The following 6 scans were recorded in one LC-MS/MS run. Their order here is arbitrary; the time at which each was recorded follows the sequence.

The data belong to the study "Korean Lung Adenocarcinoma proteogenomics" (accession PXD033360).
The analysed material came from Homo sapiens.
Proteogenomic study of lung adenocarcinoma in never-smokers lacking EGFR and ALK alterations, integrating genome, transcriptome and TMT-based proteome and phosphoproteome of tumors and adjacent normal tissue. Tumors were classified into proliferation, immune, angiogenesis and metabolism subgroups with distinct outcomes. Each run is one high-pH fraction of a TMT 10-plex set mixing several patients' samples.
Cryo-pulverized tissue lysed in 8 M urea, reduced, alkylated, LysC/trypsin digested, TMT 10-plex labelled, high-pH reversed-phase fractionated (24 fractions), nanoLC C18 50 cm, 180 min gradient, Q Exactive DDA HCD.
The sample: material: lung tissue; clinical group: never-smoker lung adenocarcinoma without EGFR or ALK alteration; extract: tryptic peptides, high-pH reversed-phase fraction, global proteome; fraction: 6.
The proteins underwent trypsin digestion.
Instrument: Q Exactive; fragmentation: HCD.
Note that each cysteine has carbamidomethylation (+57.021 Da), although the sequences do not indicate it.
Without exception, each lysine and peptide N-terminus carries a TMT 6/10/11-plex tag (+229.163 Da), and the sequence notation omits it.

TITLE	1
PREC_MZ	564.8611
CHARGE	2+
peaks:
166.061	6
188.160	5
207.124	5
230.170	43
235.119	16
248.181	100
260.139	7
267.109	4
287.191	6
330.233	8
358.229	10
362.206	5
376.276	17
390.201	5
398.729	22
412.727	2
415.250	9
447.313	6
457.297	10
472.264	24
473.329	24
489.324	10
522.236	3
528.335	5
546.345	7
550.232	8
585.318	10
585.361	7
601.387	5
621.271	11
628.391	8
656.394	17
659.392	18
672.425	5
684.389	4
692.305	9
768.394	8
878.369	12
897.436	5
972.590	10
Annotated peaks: 230.170 -> tag ion; 287.191 -> b1; 330.233 -> a2; 358.229 -> b2; 376.276 -> y1; 457.297 -> b3; 473.329 -> y2; 528.335 -> b4; 585.361 -> b5; 601.387 -> y4; 656.394 -> b6; 672.425 -> y5
Peptide matches:
#1 GAVAGAPK 99%
Retention time: 81.9 min

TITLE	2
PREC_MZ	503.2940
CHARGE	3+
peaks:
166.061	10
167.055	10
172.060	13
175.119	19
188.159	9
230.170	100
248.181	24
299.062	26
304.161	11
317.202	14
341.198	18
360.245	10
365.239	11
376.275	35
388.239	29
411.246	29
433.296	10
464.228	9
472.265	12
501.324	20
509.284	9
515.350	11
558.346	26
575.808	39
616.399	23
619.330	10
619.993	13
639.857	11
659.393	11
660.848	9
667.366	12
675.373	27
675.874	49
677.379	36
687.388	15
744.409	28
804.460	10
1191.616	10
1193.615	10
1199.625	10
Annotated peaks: 230.170 -> tag ion; 317.202 -> b1; 360.245 -> a2; 376.275 -> y1; 388.239 -> b2; 411.246 -> y5^2; 501.324 -> b3; 515.350 -> y2-17; 558.346 -> b4; 616.399 -> y3-17; 659.393 -> a5; 687.388 -> b5; 744.409 -> b6; 804.460 -> y5-17
Peptide matches:
#1 SAIGEGMTRK 99%
Retention time: 86.8 min

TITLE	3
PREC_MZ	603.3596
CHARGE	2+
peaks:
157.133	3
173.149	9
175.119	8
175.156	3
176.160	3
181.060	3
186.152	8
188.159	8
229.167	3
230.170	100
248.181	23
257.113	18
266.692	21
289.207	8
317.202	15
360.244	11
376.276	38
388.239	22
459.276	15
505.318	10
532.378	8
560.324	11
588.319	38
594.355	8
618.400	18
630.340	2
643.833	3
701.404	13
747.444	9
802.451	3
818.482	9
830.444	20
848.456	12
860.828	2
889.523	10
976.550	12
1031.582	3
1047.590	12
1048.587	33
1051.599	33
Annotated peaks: 230.170 -> tag ion; 289.207 -> a1; 317.202 -> b1; 360.244 -> a2; 376.276 -> y1; 388.239 -> b2; 459.276 -> b3; 505.318 -> y2; 560.324 -> a4; 588.319 -> b4; 594.355 -> precursor-18^2; 618.400 -> y3; 701.404 -> b5; 747.444 -> y4; 802.451 -> a6; 818.482 -> y5; 830.444 -> b6; 889.523 -> y6
Peptide matches:
#1 SAAELEK 99%
Retention time: 95.5 min

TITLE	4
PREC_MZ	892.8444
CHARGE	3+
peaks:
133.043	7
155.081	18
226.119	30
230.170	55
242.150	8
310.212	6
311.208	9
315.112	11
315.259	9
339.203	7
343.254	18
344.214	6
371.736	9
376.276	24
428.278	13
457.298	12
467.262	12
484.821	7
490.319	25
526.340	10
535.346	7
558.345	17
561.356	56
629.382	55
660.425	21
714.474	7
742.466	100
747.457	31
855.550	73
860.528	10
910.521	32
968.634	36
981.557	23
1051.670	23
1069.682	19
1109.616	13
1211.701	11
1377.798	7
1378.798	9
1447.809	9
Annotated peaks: 133.043 -> immonium C(cam); 155.081 -> PG internal; 226.119 -> PGA internal; 230.170 -> tag ion; 242.150 -> LQ internal; 315.112 -> CPG internal; 339.203 -> PGAL internal; 344.214 -> b1; 376.276 -> y1; 457.298 -> b2; 467.262 -> PGALQ internal; 490.319 -> y2; 558.345 -> b3; 561.356 -> y3; 629.382 -> b4; 660.425 -> y4; 714.474 -> a5; 742.466 -> b5; 747.457 -> y5; 855.550 -> b6; 910.521 -> y6; 968.634 -> b7; 981.557 -> y7; 1051.670 -> b8-18; 1069.682 -> b8; 1109.616 -> y8; 1211.701 -> b9-18; 1447.809 -> y12
Peptide matches:
#1 NLTALLLTCPGALQAYSVANK 99%
Retention time: 172.5 min

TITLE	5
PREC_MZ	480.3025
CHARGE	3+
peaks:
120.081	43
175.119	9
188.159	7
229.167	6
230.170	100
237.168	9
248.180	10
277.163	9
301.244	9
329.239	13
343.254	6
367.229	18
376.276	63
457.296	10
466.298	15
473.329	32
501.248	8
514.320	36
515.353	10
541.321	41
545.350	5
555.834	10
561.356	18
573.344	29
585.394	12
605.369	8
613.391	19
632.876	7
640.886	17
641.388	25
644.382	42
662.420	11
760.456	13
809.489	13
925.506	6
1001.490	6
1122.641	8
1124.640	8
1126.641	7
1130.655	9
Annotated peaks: 120.081 -> immonium F; 230.170 -> tag ion; 301.244 -> a1; 329.239 -> b1; 376.276 -> y1; 457.296 -> b2; 514.320 -> b3; 515.353 -> y2-17; 555.834 -> y7^2; 585.394 -> a4; 613.391 -> b4; 662.420 -> y3-17; 760.456 -> b5; 809.489 -> y4-17
Peptide matches:
#1 VQGVFFRK 99%
Retention time: 122.3 min

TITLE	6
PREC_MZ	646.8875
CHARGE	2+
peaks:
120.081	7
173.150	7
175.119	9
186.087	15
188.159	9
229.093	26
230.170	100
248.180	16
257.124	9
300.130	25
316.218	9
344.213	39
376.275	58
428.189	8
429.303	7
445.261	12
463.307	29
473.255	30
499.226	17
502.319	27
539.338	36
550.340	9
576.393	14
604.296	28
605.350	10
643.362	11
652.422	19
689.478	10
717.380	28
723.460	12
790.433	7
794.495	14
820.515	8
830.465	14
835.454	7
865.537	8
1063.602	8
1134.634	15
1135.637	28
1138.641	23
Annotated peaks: 230.170 -> tag ion; 316.218 -> a1; 344.213 -> b1; 376.275 -> y1; 445.261 -> a2; 463.307 -> y2; 473.255 -> b2; 576.393 -> y3; 604.296 -> b3; 689.478 -> y4; 717.380 -> b4; 820.515 -> y5; 830.465 -> b5
Peptide matches:
#1 NEMLLSK 99%
Retention time: 123.6 min